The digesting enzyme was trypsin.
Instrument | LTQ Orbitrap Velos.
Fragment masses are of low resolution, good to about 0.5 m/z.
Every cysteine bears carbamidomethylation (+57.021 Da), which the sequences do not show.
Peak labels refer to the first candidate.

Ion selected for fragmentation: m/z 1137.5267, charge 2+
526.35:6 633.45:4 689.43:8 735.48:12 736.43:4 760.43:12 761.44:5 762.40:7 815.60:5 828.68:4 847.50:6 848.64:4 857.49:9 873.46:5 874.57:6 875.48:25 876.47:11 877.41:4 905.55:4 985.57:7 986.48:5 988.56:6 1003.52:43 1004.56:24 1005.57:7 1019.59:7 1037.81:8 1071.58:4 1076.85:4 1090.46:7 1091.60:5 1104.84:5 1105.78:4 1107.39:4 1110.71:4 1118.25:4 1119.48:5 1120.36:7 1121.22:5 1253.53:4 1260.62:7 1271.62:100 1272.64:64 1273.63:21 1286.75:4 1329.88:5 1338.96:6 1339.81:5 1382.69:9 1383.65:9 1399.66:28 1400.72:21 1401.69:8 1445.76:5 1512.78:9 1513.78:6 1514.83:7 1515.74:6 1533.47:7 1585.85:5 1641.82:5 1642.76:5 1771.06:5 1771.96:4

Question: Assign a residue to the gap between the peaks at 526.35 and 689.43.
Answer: The residue mass of tyrosine (Y) is 163.06, which matches the gap of 163.08.

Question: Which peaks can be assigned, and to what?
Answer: y4+ (526.35), y5+ (689.43), y6+ (760.43), y7+ (873.46), y8+ (988.56), y10+ (1271.62), y11+ (1399.66), y12+ (1512.78), y13+ (1641.82), b6+ (633.45), b7+ (762.40), b8+ (875.48), b9+ (1003.52), b11+ (1286.75), b12+ (1401.69), b13+ (1514.83), b14+ (1585.85), y11-NH3+ (1382.69), b8-H2O+ (857.49), b9-H2O+ (985.57), b12-H2O+ (1383.65), a8+ (847.50), y6+ isotope (761.44), b8+ isotope (876.47), b9+ isotope (1004.56), y10+ isotope (1272.64), y11+ isotope (1400.72), y12+ isotope (1513.78), b13+ isotope (1515.74), y13+ isotope (1642.76)

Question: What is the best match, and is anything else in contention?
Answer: AEFGVEELQPWDIAYYSEK [confident]

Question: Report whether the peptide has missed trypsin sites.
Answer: No missed cleavages.